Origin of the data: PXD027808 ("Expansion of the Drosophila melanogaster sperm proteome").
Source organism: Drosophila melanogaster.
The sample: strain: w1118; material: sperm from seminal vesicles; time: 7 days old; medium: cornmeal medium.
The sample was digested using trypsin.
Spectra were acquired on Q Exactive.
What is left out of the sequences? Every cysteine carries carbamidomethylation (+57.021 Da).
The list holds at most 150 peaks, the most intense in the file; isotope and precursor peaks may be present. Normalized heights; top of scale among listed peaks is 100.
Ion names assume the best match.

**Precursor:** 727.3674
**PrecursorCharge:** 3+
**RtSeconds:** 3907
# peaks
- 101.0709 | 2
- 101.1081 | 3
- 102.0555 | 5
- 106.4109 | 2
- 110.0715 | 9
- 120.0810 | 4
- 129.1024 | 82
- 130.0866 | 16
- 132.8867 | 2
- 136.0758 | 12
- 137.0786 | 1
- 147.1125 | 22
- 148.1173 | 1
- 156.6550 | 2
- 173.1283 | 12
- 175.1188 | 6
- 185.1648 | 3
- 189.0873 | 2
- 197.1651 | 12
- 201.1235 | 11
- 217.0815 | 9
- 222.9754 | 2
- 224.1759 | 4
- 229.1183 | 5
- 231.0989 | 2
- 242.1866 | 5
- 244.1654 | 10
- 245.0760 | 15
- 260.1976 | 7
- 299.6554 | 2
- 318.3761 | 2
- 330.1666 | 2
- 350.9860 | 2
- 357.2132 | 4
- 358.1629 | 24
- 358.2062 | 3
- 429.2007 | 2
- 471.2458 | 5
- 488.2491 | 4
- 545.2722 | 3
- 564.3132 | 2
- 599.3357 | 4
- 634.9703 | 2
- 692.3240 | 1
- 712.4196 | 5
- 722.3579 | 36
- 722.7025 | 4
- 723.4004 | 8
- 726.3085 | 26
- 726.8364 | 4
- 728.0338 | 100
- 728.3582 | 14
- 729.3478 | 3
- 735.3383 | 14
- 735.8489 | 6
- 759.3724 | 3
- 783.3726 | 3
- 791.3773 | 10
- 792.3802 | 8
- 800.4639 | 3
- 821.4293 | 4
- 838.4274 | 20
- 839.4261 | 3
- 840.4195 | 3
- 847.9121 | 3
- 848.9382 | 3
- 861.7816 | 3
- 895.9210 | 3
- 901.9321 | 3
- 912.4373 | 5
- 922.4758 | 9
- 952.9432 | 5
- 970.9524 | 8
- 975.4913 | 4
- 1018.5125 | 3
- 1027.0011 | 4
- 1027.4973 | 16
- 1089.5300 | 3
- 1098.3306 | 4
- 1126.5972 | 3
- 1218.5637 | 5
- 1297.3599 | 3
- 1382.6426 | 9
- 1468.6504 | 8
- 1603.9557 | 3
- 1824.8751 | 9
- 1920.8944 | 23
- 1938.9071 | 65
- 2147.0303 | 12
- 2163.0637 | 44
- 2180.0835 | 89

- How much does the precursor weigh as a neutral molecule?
  The value is 2179.080 Da, the product of (m/z − 1.00728) and 3.

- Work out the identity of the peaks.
  147.1125 -> y1 | 260.1976 -> y2 | 723.4004 -> y6 | 838.4274 -> y7 | 975.4913 -> y8 | 488.2491 -> y8^2 | 1089.5300 -> y9 | 545.2722 -> y9^2 | 1218.5637 -> y10 | 1468.6504 -> y12 | 791.3773 -> y13^2 | 847.9121 -> y14^2 | 912.4373 -> y15^2 | 1938.9071 -> y16 | 242.1866 -> b2 | 357.2132 -> b3 | 599.3357 -> b5 | 712.4196 -> b6 | 729.3478 -> b12^2 | 1920.8944 -> b16 | 129.1024 -> y1-18 | 130.0866 -> y1-17 | 224.1759 -> b2-18 | 901.9321 -> b15-17^2 | 101.1081 -> a1 | 2180.0835 -> precursor | 358.1629 -> int IDE | 471.2458 -> int IDEL | 102.0555 -> E immonium | 110.0715 -> H immonium | 120.0810 -> F immonium | 136.0758 -> Y immonium | 137.0786 -> Y immonium 13C | 148.1173 -> y1 13C | 839.4261 -> y7 13C

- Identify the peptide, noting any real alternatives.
  KIDELISYENHDFTNTIK
Est. probability: 99%